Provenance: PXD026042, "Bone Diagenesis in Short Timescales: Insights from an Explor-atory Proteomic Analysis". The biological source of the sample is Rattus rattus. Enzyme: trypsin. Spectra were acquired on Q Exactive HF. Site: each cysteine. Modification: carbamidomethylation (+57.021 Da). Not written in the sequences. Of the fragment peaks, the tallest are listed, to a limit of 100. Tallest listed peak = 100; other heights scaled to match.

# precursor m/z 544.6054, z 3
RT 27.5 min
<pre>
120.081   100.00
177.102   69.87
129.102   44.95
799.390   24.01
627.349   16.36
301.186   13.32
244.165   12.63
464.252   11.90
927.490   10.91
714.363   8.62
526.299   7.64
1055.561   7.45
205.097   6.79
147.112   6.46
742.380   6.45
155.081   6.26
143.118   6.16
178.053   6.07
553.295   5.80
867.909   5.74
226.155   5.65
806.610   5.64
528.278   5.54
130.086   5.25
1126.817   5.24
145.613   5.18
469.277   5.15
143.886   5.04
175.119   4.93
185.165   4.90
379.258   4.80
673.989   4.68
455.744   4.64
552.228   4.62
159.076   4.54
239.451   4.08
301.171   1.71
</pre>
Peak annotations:
mz,ion
147.112,y1
244.165,y2
301.186,y3
469.277,y5
526.299,y6
627.349,y7
742.380,y8
799.390,y9
927.490,y10
464.252,y10²⁺
1055.561,y12
528.278,y12²⁺
714.363,y16²⁺
205.097,b2
129.102,y1-H2O
130.086,y1-NH3
226.155,y2-H2O
455.744,y10-NH3²⁺
177.102,a2
155.081,int GP
159.076,int TG
120.081,Imm-F
Proposed sequence: GFSGLDGAKGDTGPAGPK [firm, 99%]
Modifications: none
Molecular formula: C70H110N20O25
Monoisotopic mass: 1630.7951 Da
Precursor mass error: -0.4 ppm
Cleavages seen: 11 of 17
Stretches of unproven order: G1-F2, S3-D6, G7-A8, P14-A15